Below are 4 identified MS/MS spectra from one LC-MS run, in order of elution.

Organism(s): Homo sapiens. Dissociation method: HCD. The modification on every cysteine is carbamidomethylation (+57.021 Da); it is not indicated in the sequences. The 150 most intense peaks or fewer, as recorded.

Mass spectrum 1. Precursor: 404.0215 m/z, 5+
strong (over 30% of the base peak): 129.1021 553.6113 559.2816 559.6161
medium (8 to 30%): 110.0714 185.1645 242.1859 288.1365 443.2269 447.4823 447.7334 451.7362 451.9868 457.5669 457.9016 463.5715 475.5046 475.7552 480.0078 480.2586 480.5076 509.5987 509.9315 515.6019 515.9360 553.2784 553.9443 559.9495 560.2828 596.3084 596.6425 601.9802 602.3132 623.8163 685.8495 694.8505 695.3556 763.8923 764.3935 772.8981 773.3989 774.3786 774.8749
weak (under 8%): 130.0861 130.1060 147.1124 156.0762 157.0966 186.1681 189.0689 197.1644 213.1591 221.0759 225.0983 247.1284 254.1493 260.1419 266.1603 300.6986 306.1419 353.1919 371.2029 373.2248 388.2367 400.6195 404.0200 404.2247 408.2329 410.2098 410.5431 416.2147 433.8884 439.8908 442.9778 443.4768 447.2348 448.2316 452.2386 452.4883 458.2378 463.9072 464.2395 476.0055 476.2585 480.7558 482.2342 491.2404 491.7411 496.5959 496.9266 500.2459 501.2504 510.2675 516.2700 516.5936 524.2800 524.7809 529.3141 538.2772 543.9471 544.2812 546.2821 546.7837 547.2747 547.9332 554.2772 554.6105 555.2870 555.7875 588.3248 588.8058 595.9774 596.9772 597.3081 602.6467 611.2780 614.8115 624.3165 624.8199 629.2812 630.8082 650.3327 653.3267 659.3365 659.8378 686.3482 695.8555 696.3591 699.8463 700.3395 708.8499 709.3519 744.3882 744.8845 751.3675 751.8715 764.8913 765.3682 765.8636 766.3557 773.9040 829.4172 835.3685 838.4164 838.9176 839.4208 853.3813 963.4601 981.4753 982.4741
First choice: VIKMGVAAHKKSHEESHK
How sure: 99%
Other possibilities: none
Molecular formula: C87H146N28O25S
Taxon: Homo sapiens
Measured neutral mass: 2015.071 Da
Residues the ladder does not order: V1-I2, H9-K10, S12-E14, S16-H17
Fragment annotation: y(1) 147.1124, y(3) 371.2029, y(4) 500.2459, y(7) 853.3813, y(8) 981.4753, y(8)(2+) 491.2404, y(10)(2+) 623.8163, y(10)(3+) 416.2147, y(11)(2+) 659.3365, y(11)(3+) 439.8908, y(12)(2+) 694.8505, y(12)(3+) 463.5715, y(13)(2+) 744.3882, y(13)(3+) 496.5959, y(14)(2+) 772.8981, y(14)(3+) 515.6019, y(15)(2+) 838.4164, y(15)(3+) 559.2816, y(16)(3+) 601.9802, b(2) 213.1591, b(5) 529.3141, y(1)-H2O 129.1021, y(1)-NH3 130.0861, y(2)-H2O 266.1603, y(3)-H2O 353.1919, y(4)-H2O 482.2342, y(5)-H2O 611.2780, y(5)-H2O(2+) 306.1419, y(7)-H2O 835.3685, y(8)-H2O 963.4601, y(9)-H2O(2+) 546.2821, y(10)-H2O(2+) 614.8115, y(11)-H2O(2+) 650.3327, y(12)-H2O(2+) 685.8495, y(14)-H2O(2+) 763.8923, y(15)-H2O(2+) 829.4172, a(2) 185.1645, parent-NH3(5+) 400.6195, parent(5+) 404.0200, int. MGV 288.1365, int. IKM 373.2248, int. AAHK 408.2329, imm H 110.0714, y(1)-H2O+i 130.1060, a(2)+i 186.1681, parent(5+)+i 404.2247, y(12)(3+)+i 463.9072, y(12)(3+)+2i 464.2395, y(8)(2+)+i 491.7411, y(13)(3+)+i 496.9266, y(14)(3+)+i 515.9360, y(14)(3+)+2i 516.2700, y(9)-H2O(2+)+i 546.7837, y(15)(3+)+i 559.6161, y(15)(3+)+2i 559.9495, y(15)(3+)+3i 560.2828, y(16)(3+)+i 602.3132, y(16)(3+)+2i 602.6467, y(10)(2+)+i 624.3165, y(10)(2+)+2i 624.8199, y(11)(2+)+i 659.8378, y(12)-H2O(2+)+i 686.3482, y(12)(2+)+i 695.3556, y(12)(2+)+2i 695.8555, y(12)(2+)+3i 696.3591, y(13)(2+)+i 744.8845, y(14)-H2O(2+)+i 764.3935, y(14)-H2O(2+)+2i 764.8913, y(14)(2+)+i 773.3989, y(14)(2+)+2i 773.9040, y(15)(2+)+i 838.9176, y(15)(2+)+2i 839.4208, y(8)+i 982.4741

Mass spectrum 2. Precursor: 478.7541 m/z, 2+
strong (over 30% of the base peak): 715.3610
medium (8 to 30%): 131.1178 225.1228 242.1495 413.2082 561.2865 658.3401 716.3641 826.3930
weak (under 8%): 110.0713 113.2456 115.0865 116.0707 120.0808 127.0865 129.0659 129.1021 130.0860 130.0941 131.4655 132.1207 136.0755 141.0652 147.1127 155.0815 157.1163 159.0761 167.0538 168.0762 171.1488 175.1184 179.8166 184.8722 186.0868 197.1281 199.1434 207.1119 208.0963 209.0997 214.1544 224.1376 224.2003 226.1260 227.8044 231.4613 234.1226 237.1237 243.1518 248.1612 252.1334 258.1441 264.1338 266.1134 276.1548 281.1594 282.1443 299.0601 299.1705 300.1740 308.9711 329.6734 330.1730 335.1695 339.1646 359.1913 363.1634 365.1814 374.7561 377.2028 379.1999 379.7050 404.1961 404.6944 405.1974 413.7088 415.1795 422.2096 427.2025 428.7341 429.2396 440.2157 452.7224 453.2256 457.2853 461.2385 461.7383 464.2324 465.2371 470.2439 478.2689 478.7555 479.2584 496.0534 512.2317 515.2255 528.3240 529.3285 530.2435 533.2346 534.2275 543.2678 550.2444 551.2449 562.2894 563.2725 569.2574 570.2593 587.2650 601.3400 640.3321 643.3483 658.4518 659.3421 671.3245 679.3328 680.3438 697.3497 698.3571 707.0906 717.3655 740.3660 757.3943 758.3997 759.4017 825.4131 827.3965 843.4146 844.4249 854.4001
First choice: LQGPPSTEK
How sure: 99%
Other possibilities: none
Molecular formula: C41H69N11O15
Taxon: Homo sapiens
Measured neutral mass: 955.494 Da
Residues the ladder does not order: none
Fragment annotation: y(1) 147.1127, y(2) 276.1548, y(3) 377.2028, y(4) 464.2324, y(5) 561.2865, y(6) 658.3401, y(6)(2+) 329.6734, y(7) 715.3610, y(8) 843.4146, y(8)(2+) 422.2096, b(2) 242.1495, b(3) 299.1705, y(1)-H2O 129.1021, y(1)-NH3 130.0860, y(2)-H2O 258.1441, y(3)-H2O 359.1913, y(6)-H2O 640.3321, y(7)-H2O 697.3497, y(8)-H2O 825.4131, y(8)-NH3 826.3930, y(8)-H2O(2+) 413.2082, b(2)-H2O 224.1376, b(2)-NH3 225.1228, b(3)-H2O 281.1594, b(3)-NH3 282.1443, b(4)-NH3 379.1999, a(2) 214.1544, parent-NH3(2+) 470.2439, parent(2+) 478.7555, int. GP-CO 127.0865, int. GP 155.0815, int. QG 186.0868, int. GPP 252.1334, int. GPPS 339.1646, int. PSTE 415.1795, int. PPSTE 512.2317, b(2)-NH3+i 226.1260, b(2)+i 243.1518, b(3)+i 300.1740, y(6)(2+)+i 330.1730, y(8)-H2O(2+)+i 413.7088, y(4)+i 465.2371, y(5)+i 562.2894, y(6)+i 659.3421, y(7)-H2O+i 698.3571, y(7)+i 716.3641, y(7)+2i 717.3655, y(8)-NH3+i 827.3965, y(8)+i 844.4249

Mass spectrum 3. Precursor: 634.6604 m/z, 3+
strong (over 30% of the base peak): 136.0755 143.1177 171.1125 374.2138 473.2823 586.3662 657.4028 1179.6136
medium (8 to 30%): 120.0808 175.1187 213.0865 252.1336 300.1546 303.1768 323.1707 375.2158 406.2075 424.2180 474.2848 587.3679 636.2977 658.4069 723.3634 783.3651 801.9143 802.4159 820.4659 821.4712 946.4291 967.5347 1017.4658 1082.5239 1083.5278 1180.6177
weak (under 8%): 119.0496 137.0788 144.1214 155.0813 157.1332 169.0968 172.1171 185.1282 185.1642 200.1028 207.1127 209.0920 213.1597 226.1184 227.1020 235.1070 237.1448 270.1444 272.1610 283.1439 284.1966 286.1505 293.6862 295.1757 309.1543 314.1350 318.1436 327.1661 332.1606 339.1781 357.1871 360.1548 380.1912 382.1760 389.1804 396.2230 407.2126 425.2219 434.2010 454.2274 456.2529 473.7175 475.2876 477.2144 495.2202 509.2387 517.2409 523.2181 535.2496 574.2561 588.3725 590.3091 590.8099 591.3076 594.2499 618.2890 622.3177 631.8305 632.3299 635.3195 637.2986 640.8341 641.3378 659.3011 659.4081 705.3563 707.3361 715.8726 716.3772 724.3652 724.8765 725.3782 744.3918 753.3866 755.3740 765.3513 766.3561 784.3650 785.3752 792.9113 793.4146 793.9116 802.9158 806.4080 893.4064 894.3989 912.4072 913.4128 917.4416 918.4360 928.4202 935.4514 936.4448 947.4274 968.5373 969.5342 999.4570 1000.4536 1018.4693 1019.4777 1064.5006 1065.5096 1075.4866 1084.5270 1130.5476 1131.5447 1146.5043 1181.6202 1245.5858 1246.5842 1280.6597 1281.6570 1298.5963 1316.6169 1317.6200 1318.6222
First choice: GLEPGPATPDFYALVAQR
How sure: 99%
Other possibilities: none
Molecular formula: C87H132N22O26
Taxon: Homo sapiens
Measured neutral mass: 1900.959 Da
Residues the ladder does not order: G1-L2, P6-A7, P9-D10
Fragment annotation: y(1) 175.1187, y(2) 303.1768, y(3) 374.2138, y(4) 473.2823, y(4)(2+) 237.1448, y(5) 586.3662, y(5)(2+) 293.6862, y(6) 657.4028, y(7) 820.4659, y(8) 967.5347, y(10) 1179.6136, y(10)(2+) 590.3091, y(11) 1280.6597, y(11)(2+) 640.8341, y(13)(2+) 724.8765, y(14)(2+) 753.3866, y(15)(2+) 801.9143, b(2) 171.1125, b(3) 300.1546, b(5) 454.2274, b(7) 622.3177, b(8) 723.3634, b(10) 935.4514, b(12) 1245.5858, b(13) 1316.6169, y(2)-NH3 286.1505, y(3)-NH3 357.1871, y(4)-NH3 456.2529, y(11)-H2O(2+) 631.8305, y(13)-H2O(2+) 715.8726, y(15)-H2O(2+) 792.9113, b(8)-H2O 705.3563, b(10)-H2O 917.4416, b(11)-H2O 1064.5006, b(13)-H2O 1298.5963, a(2) 143.1177, a(3) 272.1610, int. PG 155.0813, int. AL-CO 157.1332, int. PA 169.0968, int. AL 185.1282, int. LV-CO 185.1642, int. AQ 200.1028, int. YA-CO 207.1127, int. EP-H2O 209.0920, int. PD 213.0865, int. LV 213.1597, int. GPA 226.1184, int. EP 227.1020, int. YA 235.1070, int. PGP 252.1336, int. PAT 270.1444, int. ALV 284.1966, int. TPD 314.1350, int. PGPA 323.1707, int. GPAT 327.1661, int. PDF 360.1548, int. FYA 382.1760, int. PGPAT 424.2180, int. PDFY 523.2181, int. PDFYAL 707.3361, imm F 120.0808, imm Y 136.0755, imm Y+i 137.0788, a(2)+i 144.1214, b(2)+i 172.1171, y(3)+i 375.2158, int. PGPAT+i 425.2219, y(4)+i 474.2848, y(4)+2i 475.2876, y(5)+i 587.3679, y(5)+2i 588.3725, y(10)(2+)+i 590.8099, y(10)(2+)+2i 591.3076, y(11)-H2O(2+)+i 632.3299, y(11)(2+)+i 641.3378, y(6)+i 658.4069, y(6)+2i 659.4081, y(13)-H2O(2+)+i 716.3772, b(8)+i 724.3652, y(13)(2+)+i 725.3782, y(15)-H2O(2+)+i 793.4146, y(15)-H2O(2+)+2i 793.9116, y(15)(2+)+i 802.4159, y(15)(2+)+2i 802.9158, y(7)+i 821.4712, y(8)+i 968.5373, y(8)+2i 969.5342, b(11)-H2O+i 1065.5096, y(10)+i 1180.6177, y(10)+2i 1181.6202, b(12)+i 1246.5842, y(11)+i 1281.6570, b(13)+i 1317.6200, b(13)+2i 1318.6222

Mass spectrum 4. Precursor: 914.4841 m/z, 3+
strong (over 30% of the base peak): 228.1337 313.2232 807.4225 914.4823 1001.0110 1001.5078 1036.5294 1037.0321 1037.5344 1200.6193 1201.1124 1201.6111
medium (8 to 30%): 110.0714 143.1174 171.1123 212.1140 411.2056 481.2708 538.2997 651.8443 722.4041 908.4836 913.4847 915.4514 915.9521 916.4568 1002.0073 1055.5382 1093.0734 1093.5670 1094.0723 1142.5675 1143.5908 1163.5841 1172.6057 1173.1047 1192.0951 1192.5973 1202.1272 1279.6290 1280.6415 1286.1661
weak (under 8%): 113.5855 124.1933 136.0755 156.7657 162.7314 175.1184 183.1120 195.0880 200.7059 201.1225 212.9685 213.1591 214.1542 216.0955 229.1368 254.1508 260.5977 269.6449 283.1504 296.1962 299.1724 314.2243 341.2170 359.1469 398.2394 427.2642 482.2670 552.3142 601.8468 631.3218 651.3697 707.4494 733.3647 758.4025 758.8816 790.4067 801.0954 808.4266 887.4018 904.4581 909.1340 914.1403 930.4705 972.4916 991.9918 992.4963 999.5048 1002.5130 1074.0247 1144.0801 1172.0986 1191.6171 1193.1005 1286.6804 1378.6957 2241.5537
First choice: VAGLGGTLAGLSVEHVHSFTPWIQAHG
How sure: 90%
Other possibilities: none
Molecular formula: C125H189N35O35
Taxon: Homo sapiens
Measured neutral mass: 2740.430 Da
Residues the ladder does not order: V1-A2, G6-A9, G10-L11, S12-E14, H15-G27
Fragment annotation: y(13)(2+) 758.8816, y(16)(2+) 916.4568, y(18)(2+) 1001.5078, y(22)(2+) 1172.6057, y(23)(2+) 1201.1124, y(25)(2+) 1286.1661, b(2) 171.1123, b(3) 228.1337, b(4) 341.2170, b(5) 398.2394, y(2)-H2O 195.0880, y(22)-H2O(2+) 1163.5841, y(23)-H2O(2+) 1192.0951, b(7)-H2O 538.2997, b(8)-H2O 651.3697, b(16)-H2O(2+) 722.4041, a(2) 143.1174, a(4) 313.2232, parent-H2O(3+) 908.4836, parent(3+) 914.4823, int. LS-H2O 183.1120, int. LS 201.1225, int. AGLG 299.1724, imm H 110.0714, b(3)+i 229.1368, a(4)+i 314.2243, y(18)(2+)+i 1002.0073, y(18)(2+)+2i 1002.5130, y(22)(2+)+i 1173.1047, y(23)-H2O(2+)+i 1192.5973, y(23)-H2O(2+)+2i 1193.1005, y(23)(2+)+i 1201.6111